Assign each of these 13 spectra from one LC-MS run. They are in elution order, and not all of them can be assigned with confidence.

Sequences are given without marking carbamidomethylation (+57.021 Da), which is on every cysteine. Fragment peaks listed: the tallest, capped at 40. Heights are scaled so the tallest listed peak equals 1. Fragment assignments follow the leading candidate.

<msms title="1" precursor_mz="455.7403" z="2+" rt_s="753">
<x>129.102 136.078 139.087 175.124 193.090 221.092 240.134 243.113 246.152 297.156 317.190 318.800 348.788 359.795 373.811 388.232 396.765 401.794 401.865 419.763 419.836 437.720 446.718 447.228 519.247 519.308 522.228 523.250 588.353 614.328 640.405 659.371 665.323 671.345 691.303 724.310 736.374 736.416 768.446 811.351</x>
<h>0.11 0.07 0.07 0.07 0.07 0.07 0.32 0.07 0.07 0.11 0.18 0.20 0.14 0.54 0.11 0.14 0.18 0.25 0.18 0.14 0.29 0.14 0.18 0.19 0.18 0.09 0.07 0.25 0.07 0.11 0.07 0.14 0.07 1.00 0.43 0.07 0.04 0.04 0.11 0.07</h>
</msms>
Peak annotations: 246.15 = y2 +AR, 317.19 = y3 +A, 388.23 = y4 +A, 614.33 = y6 +PE, 671.35 = y7 +G, 240.13 = b2 +[Gln->pyro-Glu]-QK, 297.16 = b3 +G, 523.25 = b5 +PE, 665.32 = b7 +AA, 736.37 = b8 +A, 447.23 = precursor-NH3++
Peptide call: [Gln->pyro-Glu]-QKGPEAAAR
Posterior probability: 99%
Modifications: cyclisation to pyroglutamate on the N-terminus
Elemental formula: C38H63N13O13
Intensity explained: 37%
Bond coverage: 6 of 8
Precursor neutral mass: 909.466 Da

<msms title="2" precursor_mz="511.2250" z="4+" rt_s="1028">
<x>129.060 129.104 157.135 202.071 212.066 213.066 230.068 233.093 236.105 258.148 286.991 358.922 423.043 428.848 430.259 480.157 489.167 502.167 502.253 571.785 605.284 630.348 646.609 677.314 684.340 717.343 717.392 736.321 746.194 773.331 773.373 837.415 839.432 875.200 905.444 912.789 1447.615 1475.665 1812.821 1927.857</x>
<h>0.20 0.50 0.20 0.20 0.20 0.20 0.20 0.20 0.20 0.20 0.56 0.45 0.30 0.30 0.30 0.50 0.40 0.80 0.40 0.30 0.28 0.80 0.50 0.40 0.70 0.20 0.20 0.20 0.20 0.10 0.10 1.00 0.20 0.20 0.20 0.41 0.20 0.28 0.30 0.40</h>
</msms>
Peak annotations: 630.35 = y5, 717.39 = y6 +S, 571.79 = y9++ +CHK, 684.34 = y11++ +PQ, 1812.82 = y15, 1927.86 = y16 +D, 212.07 = b2-H2O
Peptide call: NDCGNNPQCHKSPMNLR
Posterior probability: 90%
Modifications: only the fixed ones
Elemental formula: C79H128N30O28S3
Intensity explained: 21%
Bond coverage: 6 of 16
Precursor neutral mass: 2040.871 Da

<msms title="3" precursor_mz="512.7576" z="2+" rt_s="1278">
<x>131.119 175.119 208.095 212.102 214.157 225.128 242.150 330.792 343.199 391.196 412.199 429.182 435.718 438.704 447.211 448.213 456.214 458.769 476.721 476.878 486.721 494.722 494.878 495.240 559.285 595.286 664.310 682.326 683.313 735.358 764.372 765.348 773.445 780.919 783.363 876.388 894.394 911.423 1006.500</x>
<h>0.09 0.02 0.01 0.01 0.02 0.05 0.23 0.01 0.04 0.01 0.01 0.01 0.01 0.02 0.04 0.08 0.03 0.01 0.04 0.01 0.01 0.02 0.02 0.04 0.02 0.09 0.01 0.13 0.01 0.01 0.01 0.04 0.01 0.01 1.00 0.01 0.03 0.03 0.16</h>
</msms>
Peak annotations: 175.12 = y1 +R, 391.20 = y3 +TD, 448.21 = y4 +G, 595.29 = y5 +F, 682.33 = y6 +S, 783.36 = y7 +T, 911.42 = y8 +Q, 456.21 = y8++, 242.15 = b2 +LQ, 343.20 = b3 +T, 735.36 = b7, 664.31 = y6-H2O, 765.35 = y7-H2O, 894.39 = y8-NH3, 447.21 = y8-H2O++, 225.13 = b2-NH3, 559.29 = b5-H2O, 214.16 = a2
Peptide call: LQTSFGTDR
Posterior probability: 99%
Modifications: none
Elemental formula: C43H69N13O16
Intensity explained: 78%
Bond coverage: 8 of 8
Precursor neutral mass: 1023.501 Da

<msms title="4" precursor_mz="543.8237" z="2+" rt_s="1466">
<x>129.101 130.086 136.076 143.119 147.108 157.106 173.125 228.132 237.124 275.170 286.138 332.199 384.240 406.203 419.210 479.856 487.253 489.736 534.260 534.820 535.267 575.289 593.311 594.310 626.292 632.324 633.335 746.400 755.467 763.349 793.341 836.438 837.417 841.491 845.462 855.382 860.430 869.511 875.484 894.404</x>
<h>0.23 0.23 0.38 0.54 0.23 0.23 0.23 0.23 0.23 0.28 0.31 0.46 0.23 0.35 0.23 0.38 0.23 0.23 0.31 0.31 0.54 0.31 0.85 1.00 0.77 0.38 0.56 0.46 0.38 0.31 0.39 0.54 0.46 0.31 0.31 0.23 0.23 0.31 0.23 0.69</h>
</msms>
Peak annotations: 275.17 = y3 +GAK, 332.20 = y4 +G, 755.47 = b7, 869.51 = b9 +GG, 129.10 = y1-H2O, 130.09 = y1-NH3, 534.82 = precursor-H2O++
Peptide call: RPFAAIVGGAK
Posterior probability: 90%
Modifications: none
Elemental formula: C50H83N15O12
Intensity explained: 15%
Bond coverage: 3 of 10
Precursor neutral mass: 1085.633 Da
Looks chimeric with: AVDVTGPNGALVQGSSR (3+), giving 286.14 = b3, 406.20 = y4, 534.26 = y5, 633.34 = y6

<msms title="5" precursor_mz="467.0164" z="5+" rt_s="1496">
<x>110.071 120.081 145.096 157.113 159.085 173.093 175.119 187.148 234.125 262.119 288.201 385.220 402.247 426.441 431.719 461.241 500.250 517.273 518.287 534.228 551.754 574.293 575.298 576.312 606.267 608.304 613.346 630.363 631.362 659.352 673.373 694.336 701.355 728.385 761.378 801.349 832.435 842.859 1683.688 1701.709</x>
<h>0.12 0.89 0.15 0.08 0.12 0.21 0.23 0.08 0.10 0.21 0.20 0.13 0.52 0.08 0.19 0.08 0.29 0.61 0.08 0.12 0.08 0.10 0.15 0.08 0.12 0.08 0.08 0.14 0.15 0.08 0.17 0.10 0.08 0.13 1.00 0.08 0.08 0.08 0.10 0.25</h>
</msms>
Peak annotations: 175.12 = y1 +R, 288.20 = y2 +L, 402.25 = y3 +N, 517.27 = y4 +D, 630.36 = y5 +L, 262.12 = b2 +FN, 534.23 = b13+++, 1701.71 = b14 +T, 385.22 = y3-NH3, 500.25 = y4-NH3, 1683.69 = b14-H2O, 234.13 = a2, 110.07 = imm. H, 120.08 = imm. F
Peptide call: FNFSHGSHEYHQETLDNLR
Posterior probability: 90%
Modifications: none
Elemental formula: C102H143N31O33
Intensity explained: 51%
Bond coverage: 7 of 18
Precursor neutral mass: 2330.046 Da

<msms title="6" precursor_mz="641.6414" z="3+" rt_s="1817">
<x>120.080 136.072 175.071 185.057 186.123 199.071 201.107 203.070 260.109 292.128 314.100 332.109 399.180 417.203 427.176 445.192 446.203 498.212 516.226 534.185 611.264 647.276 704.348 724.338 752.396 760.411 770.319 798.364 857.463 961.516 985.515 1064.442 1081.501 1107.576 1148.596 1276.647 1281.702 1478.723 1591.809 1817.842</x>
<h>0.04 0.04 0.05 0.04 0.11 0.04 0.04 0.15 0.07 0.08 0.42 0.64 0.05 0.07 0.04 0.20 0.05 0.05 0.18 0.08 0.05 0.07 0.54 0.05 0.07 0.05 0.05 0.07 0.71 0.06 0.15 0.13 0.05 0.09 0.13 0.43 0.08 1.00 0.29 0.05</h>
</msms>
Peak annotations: 760.41 = y6, 857.46 = y7 +P, 985.52 = y8 +Q, 1148.60 = y9 +Y, 1276.65 = y11 +GA, 704.35 = y12++ +M, 1478.72 = y13 +A, 1591.81 = y14 +I, 332.11 = b3 +DSE, 445.19 = b4 +I, 516.23 = b5 +A, 647.28 = b6 +M, 185.06 = b2-H2O, 314.10 = b3-H2O, 175.07 = a2, 260.11 = int(AMG), 292.13 = int(YQ)
Peptide call: DSEIAMGAYQPYHLATR
Posterior probability: 99%
Modifications: none
Elemental formula: C84H127N23O27S
Intensity explained: 77%
Bond coverage: 8 of 16
Precursor neutral mass: 1921.902 Da

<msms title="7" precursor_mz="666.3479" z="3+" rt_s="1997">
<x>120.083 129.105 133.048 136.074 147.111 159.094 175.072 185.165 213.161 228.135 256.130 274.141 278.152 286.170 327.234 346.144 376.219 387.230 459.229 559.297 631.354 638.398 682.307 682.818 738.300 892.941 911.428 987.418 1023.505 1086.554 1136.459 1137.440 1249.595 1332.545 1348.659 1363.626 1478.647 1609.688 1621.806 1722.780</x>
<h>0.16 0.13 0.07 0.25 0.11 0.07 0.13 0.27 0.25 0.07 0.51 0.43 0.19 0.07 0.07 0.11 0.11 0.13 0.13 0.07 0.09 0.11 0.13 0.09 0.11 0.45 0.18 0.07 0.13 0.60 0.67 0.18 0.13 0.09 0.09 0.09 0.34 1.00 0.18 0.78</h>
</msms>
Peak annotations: 1086.55 = y9, 1249.60 = y10 +Y, 1348.66 = y11 +V, 1621.81 = y14 +SSV, 892.94 = y15++ +Y, 213.16 = b2 +VL, 376.22 = b3 +Y, 631.35 = b6-H2O, 185.17 = a2, 120.08 = imm. F, 136.07 = imm. Y
Peptide call: VLYSSVVYPHNYGFVPR
Posterior probability: 90%
Modifications: none
Elemental formula: C96H137N23O24
Intensity explained: 29%
Bond coverage: 5 of 16
Precursor neutral mass: 1996.022 Da
Looks chimeric with: SSVLMDVKPWDDETDMK (3+), giving 147.11 = y1, 175.07 = b2, 274.14 = b3, 278.15 = y2, 738.30 = y6, 1136.46 = y9, 1478.65 = y12, 1609.69 = y13

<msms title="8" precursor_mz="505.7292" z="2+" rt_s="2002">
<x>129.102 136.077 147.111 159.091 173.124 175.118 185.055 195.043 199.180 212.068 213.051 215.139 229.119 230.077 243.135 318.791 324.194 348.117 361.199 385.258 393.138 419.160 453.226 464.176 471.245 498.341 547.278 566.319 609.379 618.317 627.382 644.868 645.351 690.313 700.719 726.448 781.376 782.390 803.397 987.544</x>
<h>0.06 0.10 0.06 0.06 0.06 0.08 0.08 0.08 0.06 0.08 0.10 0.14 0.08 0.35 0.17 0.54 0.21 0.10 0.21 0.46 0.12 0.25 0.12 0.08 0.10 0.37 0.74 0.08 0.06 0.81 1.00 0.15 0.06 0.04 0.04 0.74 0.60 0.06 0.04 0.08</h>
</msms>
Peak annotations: 175.12 = y1 +R, 361.20 = y2 +W, 547.28 = y3 +W, 618.32 = y4 +A, 781.38 = y5 +Y, 230.08 = b2 +DN, 393.14 = b3 +Y, 464.18 = b4 +A, 212.07 = b2-H2O, 213.05 = b2-NH3, 136.08 = imm. Y, 159.09 = imm. W
Peptide call: DNYAWWR
Posterior probability: 99%
Modifications: none
Elemental formula: C48H59N13O12
Intensity explained: 39%
Bond coverage: 5 of 6
Precursor neutral mass: 1009.444 Da

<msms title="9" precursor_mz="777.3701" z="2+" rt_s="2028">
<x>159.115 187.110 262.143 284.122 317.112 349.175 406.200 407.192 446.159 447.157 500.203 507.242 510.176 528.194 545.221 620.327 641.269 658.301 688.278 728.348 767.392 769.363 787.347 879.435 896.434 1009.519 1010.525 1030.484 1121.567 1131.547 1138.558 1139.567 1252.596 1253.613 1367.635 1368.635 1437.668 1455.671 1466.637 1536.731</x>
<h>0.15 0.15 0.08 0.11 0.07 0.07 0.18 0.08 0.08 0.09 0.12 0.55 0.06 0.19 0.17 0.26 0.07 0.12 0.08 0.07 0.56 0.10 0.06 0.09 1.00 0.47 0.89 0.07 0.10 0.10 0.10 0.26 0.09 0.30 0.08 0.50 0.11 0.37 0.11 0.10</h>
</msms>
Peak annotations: 262.14 = y2 +DK, 349.18 = y3 +S, 406.20 = y4 +G, 507.24 = y5 +T, 620.33 = y6 +L, 767.39 = y7 +F, 896.43 = y8 +E, 1009.52 = y9 +L, 1138.56 = y10 +E, 1252.60 = y11 +N, 1367.64 = y12 +D, 187.11 = b2 +VS, 545.22 = b5 +DNE, 658.30 = b6 +L, 787.35 = b7 +E, 284.12 = b3-H2O, 528.19 = b5-NH3, 641.27 = b6-NH3, 1030.48 = b9-NH3, 159.12 = a2, 317.11 = int(SDN)
Peptide call: VSDNELEFLTGSDK
Posterior probability: 99%
Modifications: none
Elemental formula: C66H104N16O27
Intensity explained: 56%
Bond coverage: 11 of 13
Precursor neutral mass: 1552.726 Da

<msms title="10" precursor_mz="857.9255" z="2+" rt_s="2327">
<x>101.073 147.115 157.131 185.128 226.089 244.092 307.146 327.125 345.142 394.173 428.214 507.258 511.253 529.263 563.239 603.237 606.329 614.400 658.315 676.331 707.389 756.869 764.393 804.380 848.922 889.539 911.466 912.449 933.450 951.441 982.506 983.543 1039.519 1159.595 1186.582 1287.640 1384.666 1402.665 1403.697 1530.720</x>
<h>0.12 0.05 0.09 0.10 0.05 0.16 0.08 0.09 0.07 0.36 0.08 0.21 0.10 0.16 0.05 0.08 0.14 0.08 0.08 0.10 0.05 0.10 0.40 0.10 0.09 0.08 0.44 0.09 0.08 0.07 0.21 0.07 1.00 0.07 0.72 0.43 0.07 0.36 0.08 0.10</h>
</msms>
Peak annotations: 147.12 = y1 +K, 307.15 = y2 +C, 394.17 = y3 +S, 507.26 = y4 +L, 606.33 = y5 +V, 707.39 = y6 +T, 764.39 = y7 +G, 911.47 = y8 +F, 982.51 = y9 +A, 1039.52 = y10 +G, 1186.58 = y11 +F, 1287.64 = y12 +T, 1402.67 = y13 +D, 1530.72 = y14 +Q, 185.13 = b2 +AL, 428.21 = b4 +QD, 529.26 = b5 +T, 676.33 = b6 +F, 804.38 = b8 +GA, 951.44 = b9 +F, 1384.67 = y13-H2O, 756.87 = y14-H2O++, 511.25 = b5-H2O, 658.32 = b6-H2O, 933.45 = b9-H2O, 157.13 = a2, 848.92 = precursor-H2O++, 244.09 = int(QD), 345.14 = int(QDT)
Peptide call: ALQDTFGAFGTVLSCK
Posterior probability: 99%
Modifications: only the fixed ones
Elemental formula: C76H119N19O24S
Intensity explained: 88%
Bond coverage: 14 of 15
Precursor neutral mass: 1713.836 Da

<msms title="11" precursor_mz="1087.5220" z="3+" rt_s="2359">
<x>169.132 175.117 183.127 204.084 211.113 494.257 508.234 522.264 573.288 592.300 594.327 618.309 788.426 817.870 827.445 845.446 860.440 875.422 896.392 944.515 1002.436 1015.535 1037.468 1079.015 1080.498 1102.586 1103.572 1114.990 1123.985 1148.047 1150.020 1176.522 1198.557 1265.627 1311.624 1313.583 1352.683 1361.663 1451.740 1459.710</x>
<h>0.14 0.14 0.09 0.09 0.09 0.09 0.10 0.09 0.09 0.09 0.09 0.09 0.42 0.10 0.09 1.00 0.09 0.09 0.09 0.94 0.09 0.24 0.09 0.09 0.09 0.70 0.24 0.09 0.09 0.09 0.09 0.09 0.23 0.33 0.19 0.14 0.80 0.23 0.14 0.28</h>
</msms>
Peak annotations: 175.12 = y1 +R, 618.31 = y5, 788.43 = y7 +GL, 845.45 = y8 +G, 944.52 = y9 +V, 1015.54 = y10 +A, 1102.59 = y11 +S, 1265.63 = y12 +Y, 1352.68 = y13 +S, 1451.74 = y14 +V, 860.44 = y17++ +PGN, 1311.62 = y24++, 827.45 = y8-H2O, 522.26 = b5-H2O, 896.39 = b16-H2O++, 1114.99 = b20-NH3++, 1150.02 = b21-H2O++
Peptide call: EVDPVVYNMLHEDPGNVSYSAVGGLSDQIR
Posterior probability: 90%
Modifications: none
Elemental formula: C141H218N38O49S
Intensity explained: 66%
Bond coverage: 12 of 29
Precursor neutral mass: 3259.544 Da

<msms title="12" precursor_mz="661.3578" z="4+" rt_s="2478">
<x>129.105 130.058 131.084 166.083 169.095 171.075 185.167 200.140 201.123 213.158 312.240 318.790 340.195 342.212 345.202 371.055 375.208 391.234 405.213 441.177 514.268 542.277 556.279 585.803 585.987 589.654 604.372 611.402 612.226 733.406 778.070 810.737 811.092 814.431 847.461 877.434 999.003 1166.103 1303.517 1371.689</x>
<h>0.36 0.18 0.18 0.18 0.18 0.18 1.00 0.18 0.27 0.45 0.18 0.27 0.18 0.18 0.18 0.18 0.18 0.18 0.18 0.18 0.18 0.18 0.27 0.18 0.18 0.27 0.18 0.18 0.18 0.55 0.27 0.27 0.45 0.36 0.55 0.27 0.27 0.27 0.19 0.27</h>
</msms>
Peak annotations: 604.37 = y5, 733.41 = y6 +E, 847.46 = y7 +N, 1166.10 = y21++, 213.16 = b2 +LV, 185.17 = a2
Peptide call: LVVSTSCSLLHTAVDLVNETKLDK
Posterior probability: 60%
Precursor neutral mass: 2641.402 Da

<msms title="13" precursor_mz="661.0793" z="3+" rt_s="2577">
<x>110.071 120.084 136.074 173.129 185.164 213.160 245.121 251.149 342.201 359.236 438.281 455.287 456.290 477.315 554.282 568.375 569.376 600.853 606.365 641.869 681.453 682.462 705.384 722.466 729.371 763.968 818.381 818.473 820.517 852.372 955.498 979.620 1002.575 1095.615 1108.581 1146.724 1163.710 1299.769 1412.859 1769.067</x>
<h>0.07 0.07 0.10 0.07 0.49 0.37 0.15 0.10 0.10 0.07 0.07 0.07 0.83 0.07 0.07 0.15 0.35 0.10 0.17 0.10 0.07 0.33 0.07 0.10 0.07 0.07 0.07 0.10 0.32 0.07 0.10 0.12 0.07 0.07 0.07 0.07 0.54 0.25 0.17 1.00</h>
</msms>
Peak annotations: 359.24 = y3 +ALR, 456.29 = y4 +P, 569.38 = y5 +I, 682.46 = y6 +L, 979.62 = y9 +PTV, 1163.71 = y11 +PS, 763.97 = y14++ +LLH, 820.52 = y15++ +L, 1769.07 = y16 +E, 213.16 = b2 +LV, 342.20 = b3 +E, 455.29 = b4 +L, 568.38 = b5 +L, 681.45 = b6 +L, 600.85 = b11++, 1299.77 = b12 +V, 1412.86 = b13 +L, 438.28 = y4-H2O, 185.16 = a2, 251.15 = int(LH), 477.32 = int(LLLH), 110.07 = imm. H
Peptide call: LVELLLHPSPTVLIPALR
Posterior probability: 99%
Modifications: none
Elemental formula: C94H161N23O23
Intensity explained: 78%
Bond coverage: 12 of 17
Precursor neutral mass: 1980.216 Da

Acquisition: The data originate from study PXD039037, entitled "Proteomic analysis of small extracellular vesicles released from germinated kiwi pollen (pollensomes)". Sample: Actinidia chinensis. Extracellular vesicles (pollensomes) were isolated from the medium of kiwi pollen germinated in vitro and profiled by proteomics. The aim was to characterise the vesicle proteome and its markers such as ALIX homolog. Recorded for this sample: material: extracellular vesicles from pollen; treatment: germinated pollen; medium: germination medium (10% sucrose, boric acid, calcium nitrate). For digestion, trypsin was used. Run on TripleTOF 6600.